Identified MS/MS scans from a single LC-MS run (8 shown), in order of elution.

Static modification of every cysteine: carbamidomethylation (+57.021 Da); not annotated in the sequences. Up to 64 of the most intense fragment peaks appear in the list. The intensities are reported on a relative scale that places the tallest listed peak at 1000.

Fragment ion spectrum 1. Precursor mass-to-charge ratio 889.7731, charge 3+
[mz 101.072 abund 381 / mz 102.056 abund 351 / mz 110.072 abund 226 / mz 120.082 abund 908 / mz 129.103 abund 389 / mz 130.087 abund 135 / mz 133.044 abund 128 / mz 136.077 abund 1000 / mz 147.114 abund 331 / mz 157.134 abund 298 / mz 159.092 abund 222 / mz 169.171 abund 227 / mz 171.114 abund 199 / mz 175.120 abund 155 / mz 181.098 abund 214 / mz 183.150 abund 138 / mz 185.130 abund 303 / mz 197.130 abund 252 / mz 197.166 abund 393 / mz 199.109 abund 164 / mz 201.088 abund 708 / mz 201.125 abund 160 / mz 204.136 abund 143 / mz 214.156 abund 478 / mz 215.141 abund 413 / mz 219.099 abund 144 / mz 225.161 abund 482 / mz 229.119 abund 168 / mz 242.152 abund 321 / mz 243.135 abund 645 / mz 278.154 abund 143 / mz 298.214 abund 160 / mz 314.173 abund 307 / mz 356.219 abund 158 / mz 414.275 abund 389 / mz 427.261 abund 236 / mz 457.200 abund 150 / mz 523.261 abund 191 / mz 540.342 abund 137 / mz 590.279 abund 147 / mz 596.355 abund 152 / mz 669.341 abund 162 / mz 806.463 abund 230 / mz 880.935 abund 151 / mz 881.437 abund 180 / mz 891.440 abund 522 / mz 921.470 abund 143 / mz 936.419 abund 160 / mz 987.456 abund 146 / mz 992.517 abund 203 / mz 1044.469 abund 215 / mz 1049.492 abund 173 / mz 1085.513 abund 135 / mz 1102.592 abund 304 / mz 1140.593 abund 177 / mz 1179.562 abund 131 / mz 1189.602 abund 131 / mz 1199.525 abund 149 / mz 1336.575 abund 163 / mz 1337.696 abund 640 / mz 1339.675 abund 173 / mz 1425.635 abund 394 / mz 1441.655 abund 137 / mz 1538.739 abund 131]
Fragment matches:
imm. Q	101.072
imm. E	102.056
y1-18	129.103
y1-17	130.087
imm. Y	136.077
y1	147.114
a2	215.141
b2	243.135
b3	314.173
internal LEI	356.219
y19^2	1085.513
y10	1199.525
b13-18	1337.696
y12	1441.655
What it could be:
- IEAALSDALQTLEIEESSADDYRK (confidence 0.90)
Protein: Hsp70 chaperone Ssb (SSB1, Q5A397) | Precursor neutral mass: 2666.297 Da | Stretches of unproven order: I1-E2, A4-L5, S6-L12, E13-I14, E15-R23

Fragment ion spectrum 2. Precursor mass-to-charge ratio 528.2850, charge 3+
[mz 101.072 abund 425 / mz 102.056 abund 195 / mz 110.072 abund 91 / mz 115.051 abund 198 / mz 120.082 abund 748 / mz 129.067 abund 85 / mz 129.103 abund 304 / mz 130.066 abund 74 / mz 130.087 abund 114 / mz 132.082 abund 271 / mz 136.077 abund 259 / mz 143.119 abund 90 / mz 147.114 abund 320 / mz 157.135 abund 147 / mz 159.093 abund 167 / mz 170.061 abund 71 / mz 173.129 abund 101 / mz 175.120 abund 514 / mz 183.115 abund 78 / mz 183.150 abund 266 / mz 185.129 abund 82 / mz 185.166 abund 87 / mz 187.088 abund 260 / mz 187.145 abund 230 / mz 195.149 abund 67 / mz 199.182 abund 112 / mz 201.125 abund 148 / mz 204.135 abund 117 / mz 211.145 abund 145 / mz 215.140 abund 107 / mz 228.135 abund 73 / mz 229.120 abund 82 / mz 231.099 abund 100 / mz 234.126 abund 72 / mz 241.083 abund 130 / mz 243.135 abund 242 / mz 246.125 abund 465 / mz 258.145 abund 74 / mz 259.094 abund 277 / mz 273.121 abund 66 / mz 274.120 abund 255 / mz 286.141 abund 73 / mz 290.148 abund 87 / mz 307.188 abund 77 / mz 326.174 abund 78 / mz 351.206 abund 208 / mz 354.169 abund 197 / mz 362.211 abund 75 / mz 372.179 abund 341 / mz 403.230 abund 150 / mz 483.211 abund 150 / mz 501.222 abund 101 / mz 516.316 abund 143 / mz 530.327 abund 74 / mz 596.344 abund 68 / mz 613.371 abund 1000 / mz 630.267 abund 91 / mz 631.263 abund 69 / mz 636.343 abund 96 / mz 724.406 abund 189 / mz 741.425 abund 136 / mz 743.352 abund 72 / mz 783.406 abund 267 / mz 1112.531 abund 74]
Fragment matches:
imm. Q	101.072
a1	102.056
y1	175.120
a2	231.099
b2-18	241.083
b2	259.094
y2-17	273.121
y2	290.148
y5^2	307.188
b3-18	354.169
y6-18^2	362.211
b3	372.179
y3	403.230
b4-18	483.211
b4	501.222
y4	516.316
y5-17	596.344
y5	613.371
b5	630.267
y6-17	724.406
y6	741.425
b6	743.352
What it could be:
- EELEELVQPLLDR (confidence 0.99)
Protein: Heat shock protein homolog SSE1 (MSI3, Q96VB9) | Precursor neutral mass: 1581.833 Da | Stretches of unproven order: none

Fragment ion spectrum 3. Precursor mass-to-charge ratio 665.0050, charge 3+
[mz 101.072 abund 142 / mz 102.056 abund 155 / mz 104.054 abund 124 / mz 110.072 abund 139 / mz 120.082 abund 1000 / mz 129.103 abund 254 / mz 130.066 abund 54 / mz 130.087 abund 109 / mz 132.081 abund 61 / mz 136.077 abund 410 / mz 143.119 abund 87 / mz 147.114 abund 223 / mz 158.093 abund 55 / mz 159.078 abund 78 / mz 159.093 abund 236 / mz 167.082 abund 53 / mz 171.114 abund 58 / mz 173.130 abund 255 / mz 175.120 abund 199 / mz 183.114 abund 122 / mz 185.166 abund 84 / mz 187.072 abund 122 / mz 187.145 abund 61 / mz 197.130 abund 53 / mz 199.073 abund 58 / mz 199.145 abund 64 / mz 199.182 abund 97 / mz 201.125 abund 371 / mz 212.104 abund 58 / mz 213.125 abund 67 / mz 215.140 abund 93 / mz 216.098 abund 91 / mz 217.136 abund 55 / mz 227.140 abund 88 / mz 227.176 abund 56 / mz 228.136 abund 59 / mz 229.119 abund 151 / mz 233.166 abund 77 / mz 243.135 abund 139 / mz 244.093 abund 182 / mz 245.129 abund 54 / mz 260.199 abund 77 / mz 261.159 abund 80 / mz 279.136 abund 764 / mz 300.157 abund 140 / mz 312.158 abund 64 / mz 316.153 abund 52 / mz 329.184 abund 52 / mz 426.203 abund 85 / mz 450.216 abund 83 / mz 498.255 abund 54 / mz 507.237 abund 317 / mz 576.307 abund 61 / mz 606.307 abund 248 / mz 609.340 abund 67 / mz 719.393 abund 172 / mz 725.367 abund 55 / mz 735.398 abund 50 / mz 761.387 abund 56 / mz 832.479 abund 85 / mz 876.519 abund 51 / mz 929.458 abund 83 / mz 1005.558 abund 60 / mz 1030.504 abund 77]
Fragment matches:
imm. E	102.056
imm. M	104.054
y1-17	158.093
a2	159.078
y1	175.120
b2	187.072
a3	216.098
b3	244.093
y2-17	245.129
internal VSE	316.153
internal AGLS	329.184
b5-18	426.203
y4	450.216
y5	507.237
y6	606.307
y7	719.393
y8	832.479
What it could be:
- DAGLSTSDVSEVILVGGMSR (confidence 0.90)
Protein: Heat shock protein SSC1, mitochondrial (SSC1, P83784) | Precursor neutral mass: 1991.993 Da | Stretches of unproven order: D1-A2, L4-V12, G17-S19

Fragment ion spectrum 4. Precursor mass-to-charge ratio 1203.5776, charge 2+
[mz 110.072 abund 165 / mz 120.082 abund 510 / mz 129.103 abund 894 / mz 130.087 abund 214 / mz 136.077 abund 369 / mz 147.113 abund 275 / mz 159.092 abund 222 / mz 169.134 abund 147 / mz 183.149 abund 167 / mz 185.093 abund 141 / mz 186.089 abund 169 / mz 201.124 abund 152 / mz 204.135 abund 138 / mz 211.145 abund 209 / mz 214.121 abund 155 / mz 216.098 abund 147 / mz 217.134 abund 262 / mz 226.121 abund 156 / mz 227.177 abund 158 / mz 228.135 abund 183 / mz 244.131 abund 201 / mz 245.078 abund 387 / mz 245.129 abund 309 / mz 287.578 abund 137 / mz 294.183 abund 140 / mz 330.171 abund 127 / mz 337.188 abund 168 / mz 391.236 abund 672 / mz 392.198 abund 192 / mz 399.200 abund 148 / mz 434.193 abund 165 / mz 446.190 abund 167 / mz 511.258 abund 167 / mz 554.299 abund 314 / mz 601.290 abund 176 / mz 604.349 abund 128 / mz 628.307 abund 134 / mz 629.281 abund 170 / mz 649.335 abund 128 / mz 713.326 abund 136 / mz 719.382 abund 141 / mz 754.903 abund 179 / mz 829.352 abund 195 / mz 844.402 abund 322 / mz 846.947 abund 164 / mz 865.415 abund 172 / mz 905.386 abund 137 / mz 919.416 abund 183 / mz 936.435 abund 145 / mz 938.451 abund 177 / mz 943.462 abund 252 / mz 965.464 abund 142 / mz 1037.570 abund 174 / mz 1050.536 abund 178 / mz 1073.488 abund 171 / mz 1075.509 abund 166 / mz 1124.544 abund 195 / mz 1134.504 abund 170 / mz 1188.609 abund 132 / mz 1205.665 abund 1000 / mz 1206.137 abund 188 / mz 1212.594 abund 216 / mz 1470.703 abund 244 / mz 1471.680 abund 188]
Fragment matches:
imm. F	120.082
y1-18	129.103
y1-17	130.087
imm. Y	136.077
y1	147.113
b2-18	226.121
b2	244.131
y2	294.183
y3	391.236
internal PFF	392.198
b4	446.190
y4	554.299
internal PFFVL	604.349
y6	829.352
b8-17	919.416
y18-17^2	1073.488
y12	1470.703
What it could be:
- KDDSPFFVLNSDVICDYPFK (confidence 0.90)
Protein: Mannose-1-phosphate guanyltransferase (MPG1, O93827) | Precursor neutral mass: 2405.141 Da | Stretches of unproven order: K1-D2, D3-S4, P5-V8, L9-I14, C15-D16

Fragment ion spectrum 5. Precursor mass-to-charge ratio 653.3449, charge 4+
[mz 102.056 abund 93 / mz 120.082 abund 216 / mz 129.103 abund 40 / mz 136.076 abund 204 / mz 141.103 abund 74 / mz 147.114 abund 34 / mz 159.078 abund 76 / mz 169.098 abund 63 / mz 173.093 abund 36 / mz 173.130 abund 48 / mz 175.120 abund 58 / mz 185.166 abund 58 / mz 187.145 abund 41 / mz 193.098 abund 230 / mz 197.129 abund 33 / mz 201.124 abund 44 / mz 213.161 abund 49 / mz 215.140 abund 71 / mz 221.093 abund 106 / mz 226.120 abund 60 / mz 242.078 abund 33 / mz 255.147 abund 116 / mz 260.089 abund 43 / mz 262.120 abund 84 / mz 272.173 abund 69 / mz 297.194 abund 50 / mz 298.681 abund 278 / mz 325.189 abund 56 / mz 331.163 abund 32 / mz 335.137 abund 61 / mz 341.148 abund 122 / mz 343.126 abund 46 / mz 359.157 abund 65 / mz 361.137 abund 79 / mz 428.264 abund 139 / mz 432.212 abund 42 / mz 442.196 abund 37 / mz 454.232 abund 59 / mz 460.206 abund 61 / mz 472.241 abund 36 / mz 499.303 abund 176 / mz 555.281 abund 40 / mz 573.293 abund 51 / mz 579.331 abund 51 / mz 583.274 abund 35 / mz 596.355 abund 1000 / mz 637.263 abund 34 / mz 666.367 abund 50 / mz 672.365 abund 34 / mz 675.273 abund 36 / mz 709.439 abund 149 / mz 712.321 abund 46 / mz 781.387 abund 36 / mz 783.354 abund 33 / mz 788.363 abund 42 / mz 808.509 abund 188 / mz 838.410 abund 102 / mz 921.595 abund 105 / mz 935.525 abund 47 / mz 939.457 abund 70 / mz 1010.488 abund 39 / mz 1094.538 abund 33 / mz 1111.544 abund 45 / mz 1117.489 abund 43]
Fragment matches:
imm. E	102.056
imm. Y	136.076
internal PA-28	141.103
internal TG	159.078
internal PA	169.098
y1	175.120
internal VI-28	185.166
internal LT-28	187.145
a2	193.098
internal VP	197.129
internal VI	213.161
internal LT	215.140
b2	221.093
internal PAG	226.120
internal GSD-18	242.078
y2-17	255.147
internal GSD	260.089
y2	272.173
y6^2	298.681
internal PAGV	325.189
b3	335.137
internal PDQ	341.148
internal GSDV	359.157
internal TGSD	361.137
y4	428.264
internal PDQI	454.232
y5	499.303
y6-17	579.331
internal PDQIE	583.274
y6	596.355
b6	675.273
y7	709.439
internal PDQIEE	712.321
b7	788.363
y8	808.509
y9	921.595
b10	1117.489
What it could be:
- GYNPDQIEEALTGSDVIVIPAGVPR (confidence 0.99)
Protein: Malate dehydrogenase (MDH1-1, Q5AMP4) | Precursor neutral mass: 2609.350 Da | Stretches of unproven order: G1-Y2, P4-Q6, E8-A10, L11-V16, G22-V23

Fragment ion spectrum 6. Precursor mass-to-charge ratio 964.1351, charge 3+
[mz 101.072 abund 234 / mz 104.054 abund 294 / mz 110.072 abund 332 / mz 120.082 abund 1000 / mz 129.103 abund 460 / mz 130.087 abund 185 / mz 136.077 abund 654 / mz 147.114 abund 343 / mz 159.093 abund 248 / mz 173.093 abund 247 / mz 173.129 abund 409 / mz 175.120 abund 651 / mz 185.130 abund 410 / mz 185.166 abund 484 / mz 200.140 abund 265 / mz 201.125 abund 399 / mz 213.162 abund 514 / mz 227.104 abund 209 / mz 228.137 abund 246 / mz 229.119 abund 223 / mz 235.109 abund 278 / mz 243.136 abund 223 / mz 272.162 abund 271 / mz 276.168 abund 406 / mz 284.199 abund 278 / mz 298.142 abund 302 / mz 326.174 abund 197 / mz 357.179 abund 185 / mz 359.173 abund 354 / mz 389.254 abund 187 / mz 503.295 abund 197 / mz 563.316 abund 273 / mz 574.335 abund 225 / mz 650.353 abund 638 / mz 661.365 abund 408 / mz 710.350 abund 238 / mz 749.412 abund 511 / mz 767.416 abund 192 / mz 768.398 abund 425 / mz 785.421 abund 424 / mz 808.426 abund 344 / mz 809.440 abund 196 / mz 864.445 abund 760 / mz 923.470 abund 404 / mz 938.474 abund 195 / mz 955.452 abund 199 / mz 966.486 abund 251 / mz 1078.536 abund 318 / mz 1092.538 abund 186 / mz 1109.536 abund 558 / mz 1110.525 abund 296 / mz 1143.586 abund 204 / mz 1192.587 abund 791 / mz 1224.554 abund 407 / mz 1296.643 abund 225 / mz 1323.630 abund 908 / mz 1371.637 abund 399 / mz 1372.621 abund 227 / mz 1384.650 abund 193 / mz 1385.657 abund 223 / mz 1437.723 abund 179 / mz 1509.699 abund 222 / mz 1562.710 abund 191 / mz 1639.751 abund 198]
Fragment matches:
imm. Q	101.072
imm. F	120.082
a2	173.129
y1	175.120
b2	201.125
y2	276.168
b4-18	357.179
y3	389.254
y4	503.295
y5	574.335
y6	661.365
y7	808.426
y8	923.470
y10	1109.536
y11	1224.554
y12	1371.637
What it could be:
- SLSSGTQTTVEIDSLFDGEDFSANITR (confidence 0.90)
Protein: Hsp70 chaperone Ssb (SSB1, Q5A397) | Precursor neutral mass: 2889.383 Da | Stretches of unproven order: S1-L2, S3-L15, G18-E19

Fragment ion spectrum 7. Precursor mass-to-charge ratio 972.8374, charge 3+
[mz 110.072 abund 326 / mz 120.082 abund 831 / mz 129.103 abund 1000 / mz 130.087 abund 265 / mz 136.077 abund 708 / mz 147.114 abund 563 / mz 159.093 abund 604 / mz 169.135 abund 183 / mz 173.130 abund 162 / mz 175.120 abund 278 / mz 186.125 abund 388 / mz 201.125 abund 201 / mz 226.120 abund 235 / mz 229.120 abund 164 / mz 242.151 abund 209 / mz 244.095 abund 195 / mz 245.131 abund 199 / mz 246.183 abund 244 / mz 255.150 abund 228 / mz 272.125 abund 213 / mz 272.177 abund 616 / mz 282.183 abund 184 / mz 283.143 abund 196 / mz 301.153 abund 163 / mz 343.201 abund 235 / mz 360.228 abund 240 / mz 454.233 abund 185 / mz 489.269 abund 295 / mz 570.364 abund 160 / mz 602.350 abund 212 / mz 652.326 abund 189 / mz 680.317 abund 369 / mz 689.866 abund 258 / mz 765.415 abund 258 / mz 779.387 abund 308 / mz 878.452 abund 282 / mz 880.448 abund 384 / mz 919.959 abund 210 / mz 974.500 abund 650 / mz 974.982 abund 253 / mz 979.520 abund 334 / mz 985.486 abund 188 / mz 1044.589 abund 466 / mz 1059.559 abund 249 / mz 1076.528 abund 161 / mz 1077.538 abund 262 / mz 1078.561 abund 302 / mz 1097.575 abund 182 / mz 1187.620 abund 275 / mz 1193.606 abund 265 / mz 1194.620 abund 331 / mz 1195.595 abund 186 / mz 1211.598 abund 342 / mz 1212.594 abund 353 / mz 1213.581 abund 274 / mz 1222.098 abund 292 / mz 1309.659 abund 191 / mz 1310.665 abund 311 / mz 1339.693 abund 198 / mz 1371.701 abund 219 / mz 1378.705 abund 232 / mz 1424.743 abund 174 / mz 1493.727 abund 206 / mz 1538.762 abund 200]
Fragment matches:
imm. H	110.072
imm. F	120.082
y1-18	129.103
y1-17	130.087
imm. Y	136.077
y1	147.114
imm. W	159.093
internal GK	186.125
internal LD-28	201.125
internal LD	229.120
internal EN	244.095
y2	246.183
a2	272.177
internal DGK	301.153
y3-17	343.201
y3	360.228
y4	489.269
y5	602.350
a6	652.326
b6	680.317
y12^2	689.866
y6	765.415
b7	779.387
b8	878.452
y7	880.448
b17^2	919.959
y8	979.520
b20^2	1076.528
y9	1078.561
y21^2	1187.620
y10	1193.606
b11	1211.598
b11 isotope	1212.594
b12	1310.665
y12	1378.705
y13	1493.727
b14	1538.762
What it could be:
- WLDGAHVVFGEVLDGKDVVDYIENVK (confidence 0.99)
Protein: Peptidyl-prolyl cis-trans isomerase (CYP5, A0A1D8PKL0) | Precursor neutral mass: 2915.490 Da | Stretches of unproven order: W1-A5, F9-E11, G15-K16

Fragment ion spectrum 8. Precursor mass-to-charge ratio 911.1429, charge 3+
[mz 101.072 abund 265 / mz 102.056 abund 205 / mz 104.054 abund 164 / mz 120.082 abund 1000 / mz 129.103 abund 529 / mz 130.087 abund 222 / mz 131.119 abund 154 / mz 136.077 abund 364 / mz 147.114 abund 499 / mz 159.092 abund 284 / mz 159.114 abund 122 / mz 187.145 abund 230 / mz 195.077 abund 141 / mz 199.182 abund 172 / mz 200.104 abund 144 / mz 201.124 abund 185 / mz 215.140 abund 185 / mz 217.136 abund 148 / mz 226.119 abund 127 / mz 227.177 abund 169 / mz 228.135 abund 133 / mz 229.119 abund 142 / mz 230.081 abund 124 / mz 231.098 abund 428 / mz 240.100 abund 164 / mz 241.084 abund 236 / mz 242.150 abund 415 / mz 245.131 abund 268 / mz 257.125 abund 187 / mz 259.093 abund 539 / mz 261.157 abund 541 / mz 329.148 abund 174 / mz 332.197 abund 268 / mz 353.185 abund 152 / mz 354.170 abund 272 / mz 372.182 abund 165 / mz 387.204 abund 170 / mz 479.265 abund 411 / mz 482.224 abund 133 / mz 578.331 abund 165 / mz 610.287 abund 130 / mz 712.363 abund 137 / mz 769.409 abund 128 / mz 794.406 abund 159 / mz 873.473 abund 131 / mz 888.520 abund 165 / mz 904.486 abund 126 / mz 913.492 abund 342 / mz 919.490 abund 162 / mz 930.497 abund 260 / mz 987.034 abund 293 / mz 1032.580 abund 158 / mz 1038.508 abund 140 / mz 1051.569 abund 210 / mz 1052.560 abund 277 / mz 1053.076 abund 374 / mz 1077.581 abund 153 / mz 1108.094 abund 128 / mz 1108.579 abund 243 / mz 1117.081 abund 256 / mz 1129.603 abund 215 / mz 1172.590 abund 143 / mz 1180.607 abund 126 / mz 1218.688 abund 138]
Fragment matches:
imm. Q	101.072
a1	102.056
imm. M	104.054
imm. F	120.082
y1-18	129.103
y1-17	130.087
y1	147.114
internal LL-28	199.182
internal ML-28	217.136
internal LL	227.177
internal LN	228.135
a2	231.098
b2-18	241.084
internal LQ	242.150
internal ML	245.131
internal QQ	257.125
b2	259.093
y2	261.157
y3	332.197
b3-18	354.170
b3	372.182
y4	479.265
b4-18	482.224
y5	578.331
b5-18	610.287
y15^2	873.473
y16^2	930.497
y17^2	987.034
y18^2	1052.560
y19-17^2	1108.094
y20^2	1180.607
What it could be:
- EELQQMLNEDELRDALLLVFANK (confidence 0.99)
Protein: ADP-ribosylation factor (ARF2, Q5AND9) | Precursor neutral mass: 2730.407 Da | Stretches of unproven order: E9-L18

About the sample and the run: The sample comes from Candida albicans. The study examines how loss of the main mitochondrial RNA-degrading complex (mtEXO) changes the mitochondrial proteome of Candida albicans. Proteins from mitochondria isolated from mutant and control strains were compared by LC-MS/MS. Conditions of this sample: material: isolated mitochondria; extract: FASP trypsin digest. For digestion, trypsin was used. Precursors were fragmented using HCD; instrument: LTQ Orbitrap Elite.